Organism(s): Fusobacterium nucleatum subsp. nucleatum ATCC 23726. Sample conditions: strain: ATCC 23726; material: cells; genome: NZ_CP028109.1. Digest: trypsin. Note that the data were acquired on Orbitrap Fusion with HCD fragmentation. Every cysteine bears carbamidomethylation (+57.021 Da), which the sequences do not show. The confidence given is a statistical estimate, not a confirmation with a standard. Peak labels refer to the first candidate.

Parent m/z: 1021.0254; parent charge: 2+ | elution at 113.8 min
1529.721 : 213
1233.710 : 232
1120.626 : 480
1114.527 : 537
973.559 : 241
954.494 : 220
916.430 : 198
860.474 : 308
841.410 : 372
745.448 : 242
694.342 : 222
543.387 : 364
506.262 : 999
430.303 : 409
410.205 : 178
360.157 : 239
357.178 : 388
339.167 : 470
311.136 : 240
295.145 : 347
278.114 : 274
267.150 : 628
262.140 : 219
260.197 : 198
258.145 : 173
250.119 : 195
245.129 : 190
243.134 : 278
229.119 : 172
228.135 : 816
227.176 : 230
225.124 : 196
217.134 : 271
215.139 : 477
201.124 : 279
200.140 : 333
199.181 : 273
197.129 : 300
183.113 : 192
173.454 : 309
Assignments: 260.197 [y2]; 430.303 [y4]; 543.387 [y5]; 745.448 [y7]; 860.474 [y8]; 973.559 [y9]; 1120.626 [y10]; 1233.710 [y11]; 228.135 [b2]; 200.140 [a2]
Suggested sequence: INYNSSEIFIDSDIGLLK
Confidence in the match: 99%
Elemental formula: C92H145N21O31 | Monoisotopic mass: 2040.0415 Da | Error: -2.6 ppm | Intensity explained: 28% | Backbone bonds with an ion: 9 of 17 | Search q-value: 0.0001